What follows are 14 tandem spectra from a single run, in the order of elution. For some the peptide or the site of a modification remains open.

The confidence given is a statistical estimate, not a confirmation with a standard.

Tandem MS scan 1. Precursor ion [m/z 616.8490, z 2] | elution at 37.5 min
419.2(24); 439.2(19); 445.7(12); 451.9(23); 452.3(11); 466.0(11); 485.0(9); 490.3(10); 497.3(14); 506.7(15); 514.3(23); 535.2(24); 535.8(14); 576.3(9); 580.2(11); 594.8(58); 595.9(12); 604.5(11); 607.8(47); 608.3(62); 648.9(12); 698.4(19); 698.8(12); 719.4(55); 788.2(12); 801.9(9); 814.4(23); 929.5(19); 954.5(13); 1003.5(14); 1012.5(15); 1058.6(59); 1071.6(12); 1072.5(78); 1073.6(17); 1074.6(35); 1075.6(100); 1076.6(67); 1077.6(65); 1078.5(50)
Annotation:
  514.3 y4
  814.4 y7
  419.2 b1
  490.3 b2
  719.4 b4
  929.5 b6
  1058.6 b7
  497.3 y4-NH3
  608.3 prec-H2O²⁺
Interpretation: (+304.21)-NAQTPIER (prob. 98%)

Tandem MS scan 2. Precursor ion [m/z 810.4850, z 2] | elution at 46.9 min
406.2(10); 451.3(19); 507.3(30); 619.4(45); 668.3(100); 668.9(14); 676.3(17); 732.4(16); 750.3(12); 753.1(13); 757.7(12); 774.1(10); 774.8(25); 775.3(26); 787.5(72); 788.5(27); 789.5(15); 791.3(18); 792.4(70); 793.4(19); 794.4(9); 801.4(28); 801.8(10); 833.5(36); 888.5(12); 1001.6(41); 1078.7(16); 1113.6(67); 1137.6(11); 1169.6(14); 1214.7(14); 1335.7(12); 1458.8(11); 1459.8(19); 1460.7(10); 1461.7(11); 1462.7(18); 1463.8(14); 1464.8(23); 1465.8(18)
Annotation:
  451.3 y1
  619.4 y3
  787.5 y5
  888.5 y6
  1113.6 y8
  1214.7 y9
  406.2 b1
  507.3 b2
  732.4 b4
  833.5 b5
  1001.6 b7
  1169.6 b9
  801.4 prec-H2O²⁺
  788.5 y5 iso1
Interpretation: (+304.21)-TTPQTPAPAK(+304.21) (prob. 99%)

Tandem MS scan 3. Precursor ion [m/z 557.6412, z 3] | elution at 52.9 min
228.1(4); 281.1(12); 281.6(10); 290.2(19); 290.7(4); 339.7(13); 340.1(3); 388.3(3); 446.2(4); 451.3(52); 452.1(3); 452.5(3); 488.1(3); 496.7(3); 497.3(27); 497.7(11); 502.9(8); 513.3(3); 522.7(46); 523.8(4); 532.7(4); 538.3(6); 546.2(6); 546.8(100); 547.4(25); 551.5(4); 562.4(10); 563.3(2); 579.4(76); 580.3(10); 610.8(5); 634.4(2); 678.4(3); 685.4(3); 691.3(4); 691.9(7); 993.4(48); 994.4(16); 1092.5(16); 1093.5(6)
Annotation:
  451.3 y1
  579.4 y2
  290.2 y2²⁺
  678.4 y3
  339.7 y3²⁺
  547.4 b2
  634.4 b3
  993.4 b6
  497.3 b6²⁺
  1092.5 b7
  546.8 b7²⁺
  562.4 y2-NH3
  563.3 y2-NH3 iso1
  580.3 y2 iso1
  994.4 b6 iso1
  1093.5 b7 iso1
Interpretation: (+304.21)-ELSDDEVQK(+304.21) (prob. 99%)

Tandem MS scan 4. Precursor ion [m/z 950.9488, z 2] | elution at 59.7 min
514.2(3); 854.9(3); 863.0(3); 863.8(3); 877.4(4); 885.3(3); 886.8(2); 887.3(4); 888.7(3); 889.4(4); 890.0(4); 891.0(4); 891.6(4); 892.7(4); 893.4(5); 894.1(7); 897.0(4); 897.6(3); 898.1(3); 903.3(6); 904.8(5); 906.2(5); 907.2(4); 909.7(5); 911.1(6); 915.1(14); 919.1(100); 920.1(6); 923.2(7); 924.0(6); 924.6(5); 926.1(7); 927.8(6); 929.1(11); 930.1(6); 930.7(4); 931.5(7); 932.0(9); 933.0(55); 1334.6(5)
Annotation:
  514.2 y4
  1334.6 y12
Interpretation: (+304.21)-M(+15.99)DASFAGEEEPELR (prob. 60%)

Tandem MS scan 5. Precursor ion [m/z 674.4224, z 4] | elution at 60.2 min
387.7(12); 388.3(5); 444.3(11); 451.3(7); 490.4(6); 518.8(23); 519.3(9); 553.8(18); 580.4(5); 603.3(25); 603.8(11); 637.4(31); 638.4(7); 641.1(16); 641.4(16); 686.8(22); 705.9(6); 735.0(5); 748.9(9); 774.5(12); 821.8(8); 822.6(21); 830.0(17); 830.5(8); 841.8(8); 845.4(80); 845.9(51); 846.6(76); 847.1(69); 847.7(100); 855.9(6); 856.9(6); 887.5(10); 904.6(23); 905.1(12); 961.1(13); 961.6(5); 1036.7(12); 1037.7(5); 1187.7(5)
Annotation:
  451.3 y1
  580.4 y2
  637.4 y3
  774.5 y4
  387.7 y4²⁺
  887.5 y5
  444.3 y5²⁺
  830.0 y9²⁺
  553.8 y9³⁺
  1036.7 b4
  518.8 b4²⁺
  735.0 b5²⁺
  905.1 b8²⁺
  961.1 b9²⁺
  641.4 b9³⁺
  686.8 b10³⁺
  705.9 b11³⁺
  748.9 b12³⁺
  638.4 y3 iso1
  1037.7 b4 iso1
Interpretation: (+304.21)-AK(+304.21)LDK(+304.21)PLEIHGEK(+304.21) (prob. 99%)

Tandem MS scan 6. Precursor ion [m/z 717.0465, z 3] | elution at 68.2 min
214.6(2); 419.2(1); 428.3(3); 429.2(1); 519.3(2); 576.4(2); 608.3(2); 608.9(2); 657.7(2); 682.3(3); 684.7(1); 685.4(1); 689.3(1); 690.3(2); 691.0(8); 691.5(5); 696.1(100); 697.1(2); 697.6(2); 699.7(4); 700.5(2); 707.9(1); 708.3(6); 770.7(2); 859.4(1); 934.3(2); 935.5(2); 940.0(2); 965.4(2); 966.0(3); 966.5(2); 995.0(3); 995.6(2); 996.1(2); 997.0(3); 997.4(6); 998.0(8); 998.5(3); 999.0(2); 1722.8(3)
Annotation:
  428.3 y3
  419.2 b1
  690.3 b4
  934.3 b6
  691.0 b10²⁺
  997.4 y8-H2O
Interpretation: (+304.21)-NSSPEDVTVM(+15.99)ILDRPR (prob. 90%)

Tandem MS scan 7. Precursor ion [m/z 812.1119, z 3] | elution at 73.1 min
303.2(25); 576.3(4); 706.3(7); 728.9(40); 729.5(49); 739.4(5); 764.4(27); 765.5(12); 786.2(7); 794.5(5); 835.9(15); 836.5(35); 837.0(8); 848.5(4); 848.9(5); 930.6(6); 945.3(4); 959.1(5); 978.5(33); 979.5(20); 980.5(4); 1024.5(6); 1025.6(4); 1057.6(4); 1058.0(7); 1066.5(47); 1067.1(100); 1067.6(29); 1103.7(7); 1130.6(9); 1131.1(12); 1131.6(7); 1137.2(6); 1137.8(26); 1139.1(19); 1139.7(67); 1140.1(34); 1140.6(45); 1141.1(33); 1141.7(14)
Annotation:
  303.2 y2
  576.3 y5
  739.4 y6
  978.5 y9
  835.9 y12²⁺
  764.4 b5
  1024.5 b7
  728.9 b8²⁺
  848.9 b11²⁺
  1067.1 b15²⁺
  1130.6 b16²⁺
  1057.6 b15-H2O²⁺
  765.5 b5 iso1
  979.5 y9 iso1
  1025.6 b7 iso1
Interpretation: (+304.21)-SGTVDLFK(+304.21)PAAYGTDQR (prob. 90%)

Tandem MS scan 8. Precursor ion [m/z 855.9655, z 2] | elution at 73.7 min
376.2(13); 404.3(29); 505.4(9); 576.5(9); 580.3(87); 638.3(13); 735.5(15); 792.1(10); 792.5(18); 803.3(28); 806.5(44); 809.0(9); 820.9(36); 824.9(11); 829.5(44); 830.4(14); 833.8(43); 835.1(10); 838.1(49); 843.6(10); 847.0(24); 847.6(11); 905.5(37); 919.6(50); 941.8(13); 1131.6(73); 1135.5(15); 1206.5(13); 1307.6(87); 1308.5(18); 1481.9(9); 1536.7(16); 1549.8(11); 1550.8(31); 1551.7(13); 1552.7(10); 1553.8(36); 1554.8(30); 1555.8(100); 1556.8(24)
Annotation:
  580.3 y4
  792.5 y6
  905.5 y7
  1135.5 y9
  1206.5 y10
  1307.6 y11
  404.3 b1
  505.4 b2
  576.5 b3
  806.5 b5
  919.6 b6
  1131.6 b8
  1536.7 b11
  376.2 a1
  847.0 prec-H2O²⁺
  1308.5 y11 iso1
Interpretation: (+304.21)-VTATELPDYIER (prob. 99%)

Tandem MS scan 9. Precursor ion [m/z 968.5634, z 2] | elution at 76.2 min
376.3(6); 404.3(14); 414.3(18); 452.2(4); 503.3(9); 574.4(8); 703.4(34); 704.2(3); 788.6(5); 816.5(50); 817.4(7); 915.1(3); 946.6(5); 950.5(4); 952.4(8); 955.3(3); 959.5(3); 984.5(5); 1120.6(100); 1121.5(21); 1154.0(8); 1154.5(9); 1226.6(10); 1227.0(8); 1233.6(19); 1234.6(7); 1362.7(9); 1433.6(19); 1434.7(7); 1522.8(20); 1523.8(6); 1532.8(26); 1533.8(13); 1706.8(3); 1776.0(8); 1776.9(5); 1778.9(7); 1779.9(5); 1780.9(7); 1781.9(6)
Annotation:
  414.3 y4
  952.4 y10
  1120.6 y12
  1233.6 y13
  1362.7 y14
  1433.6 y15
  1532.8 y16
  404.3 b1
  503.3 b2
  574.4 b3
  703.4 b4
  816.5 b5
  984.5 b7
  1522.8 b13
  376.3 a1
  788.6 a5
  959.5 prec-H2O²⁺
  704.2 b4 iso1
  817.4 b5 iso1
  1121.5 y12 iso1
  1234.6 y13 iso1
  1434.7 y15 iso1
  1523.8 b13 iso1
  1533.8 y16 iso1
Interpretation: (+304.21)-VVAEIPAPVGVADAPAR (prob. 90%)

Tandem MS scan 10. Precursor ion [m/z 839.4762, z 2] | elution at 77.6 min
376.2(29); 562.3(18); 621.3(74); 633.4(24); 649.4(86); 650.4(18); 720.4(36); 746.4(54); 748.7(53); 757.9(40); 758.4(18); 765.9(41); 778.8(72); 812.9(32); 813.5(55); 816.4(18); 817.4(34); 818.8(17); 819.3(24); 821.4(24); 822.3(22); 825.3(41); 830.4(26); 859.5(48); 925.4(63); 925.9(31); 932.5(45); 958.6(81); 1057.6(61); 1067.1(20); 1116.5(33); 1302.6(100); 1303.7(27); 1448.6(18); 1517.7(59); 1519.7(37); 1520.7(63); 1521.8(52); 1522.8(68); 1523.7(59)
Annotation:
  621.3 y5
  720.4 y6
  819.3 y7
  932.5 y8
  1116.5 y10
  1302.6 y12
  376.2 b1
  562.3 b3
  633.4 b4
  746.4 b5
  859.5 b6
  958.6 b7
  1057.6 b8
  830.4 prec-H2O²⁺
  1303.7 y12 iso1
Interpretation: (+304.21)-AGEALLVVPYGER (prob. 99%)

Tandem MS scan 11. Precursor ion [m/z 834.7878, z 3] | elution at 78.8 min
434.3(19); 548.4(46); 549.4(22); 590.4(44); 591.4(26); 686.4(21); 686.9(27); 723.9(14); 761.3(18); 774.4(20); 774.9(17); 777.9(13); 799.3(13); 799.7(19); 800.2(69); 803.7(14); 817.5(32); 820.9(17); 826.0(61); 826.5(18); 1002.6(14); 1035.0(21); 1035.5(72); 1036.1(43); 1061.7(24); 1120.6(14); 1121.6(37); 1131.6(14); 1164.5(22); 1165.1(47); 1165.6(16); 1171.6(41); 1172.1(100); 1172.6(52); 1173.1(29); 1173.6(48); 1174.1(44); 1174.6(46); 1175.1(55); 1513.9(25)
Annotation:
  686.4 y11²⁺
  1035.5 y18²⁺
  434.3 b1
  1002.6 b7
  1131.6 b8
  1165.1 b18²⁺
  800.2 b12-H2O²⁺
  774.4 a5
Interpretation: (+304.21)-EPITGISEFPQLTERPVER (prob. 60%)

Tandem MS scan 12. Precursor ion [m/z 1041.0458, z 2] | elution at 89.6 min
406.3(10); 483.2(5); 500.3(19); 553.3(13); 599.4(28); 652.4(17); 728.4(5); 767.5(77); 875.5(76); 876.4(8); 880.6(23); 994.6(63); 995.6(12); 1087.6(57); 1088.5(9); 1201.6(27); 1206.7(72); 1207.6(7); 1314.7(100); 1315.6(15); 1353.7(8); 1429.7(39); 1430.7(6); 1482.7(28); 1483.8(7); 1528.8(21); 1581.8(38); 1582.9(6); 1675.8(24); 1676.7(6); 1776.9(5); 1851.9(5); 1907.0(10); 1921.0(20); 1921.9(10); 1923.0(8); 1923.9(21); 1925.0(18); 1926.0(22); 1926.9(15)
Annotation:
  500.3 y4
  599.4 y5
  728.4 y6
  875.5 y7
  1087.6 y9
  1201.6 y10
  1314.7 y11
  1429.7 y12
  1528.8 y13
  1675.8 y14
  406.3 b1
  553.3 b2
  652.4 b3
  767.5 b4
  880.6 b5
  994.6 b6
  1206.7 b8
  1353.7 b9
  1482.7 b10
  1581.8 b11
  1907.0 b14
  483.2 y4-NH3
  876.4 y7 iso1
  995.6 b6 iso1
  1088.5 y9 iso1
  1207.6 b8 iso1
  1315.6 y11 iso1
  1430.7 y12 iso1
  1483.8 b10 iso1
  1582.9 b11 iso1
  1676.7 y14 iso1
Interpretation: (+304.21)-TFVDLNPDFEVPVER (prob. 99%)

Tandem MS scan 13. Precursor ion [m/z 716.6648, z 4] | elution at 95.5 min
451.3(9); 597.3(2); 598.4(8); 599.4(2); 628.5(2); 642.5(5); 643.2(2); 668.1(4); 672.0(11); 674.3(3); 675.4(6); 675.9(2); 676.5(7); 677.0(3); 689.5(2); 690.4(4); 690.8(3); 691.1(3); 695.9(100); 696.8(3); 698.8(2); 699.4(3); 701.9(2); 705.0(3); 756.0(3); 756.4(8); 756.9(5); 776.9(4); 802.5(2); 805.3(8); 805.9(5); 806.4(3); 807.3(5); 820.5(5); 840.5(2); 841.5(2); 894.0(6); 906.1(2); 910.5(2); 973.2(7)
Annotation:
  451.3 y1
  598.4 y2
  840.5 y4
  677.0 y9²⁺
  841.5 b11²⁺
  599.4 y2 iso1
Interpretation: (+304.21)-K(+304.21)PASGIADYVAQDVELFK(+304.21) (prob. 90%)

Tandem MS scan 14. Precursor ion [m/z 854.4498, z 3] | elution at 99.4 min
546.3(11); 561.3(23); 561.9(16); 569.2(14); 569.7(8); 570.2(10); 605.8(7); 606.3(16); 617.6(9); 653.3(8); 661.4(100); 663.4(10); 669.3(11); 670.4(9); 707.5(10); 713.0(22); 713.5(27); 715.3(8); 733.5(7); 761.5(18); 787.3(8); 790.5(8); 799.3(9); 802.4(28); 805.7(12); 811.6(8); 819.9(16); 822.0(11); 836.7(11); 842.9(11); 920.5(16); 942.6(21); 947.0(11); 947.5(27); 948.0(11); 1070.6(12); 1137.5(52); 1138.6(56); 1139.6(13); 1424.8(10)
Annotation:
  669.3 y5
  1137.5 y9
  569.2 y9²⁺
  790.5 b5
  605.8 b9²⁺
  663.4 b10²⁺
  1424.8 b11
  713.0 b11²⁺
  761.5 b12²⁺
  947.0 b15²⁺
Interpretation: (+304.21)-SALTLTTFADVPWNAPYYAR (prob. 90%)

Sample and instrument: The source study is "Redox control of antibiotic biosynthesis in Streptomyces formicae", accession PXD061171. Species of origin: Streptomyces formicae. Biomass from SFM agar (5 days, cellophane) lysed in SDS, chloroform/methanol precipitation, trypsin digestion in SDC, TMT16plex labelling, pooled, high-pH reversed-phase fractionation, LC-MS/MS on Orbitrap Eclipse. Sample conditions: material: whole-cell biomass; medium: SFM agar; time: 5 days growth. Proteins were digested with trypsin. Recorded with CID fragmentation (instrument: Orbitrap Eclipse). Fragment tolerance: 0.5 m/z.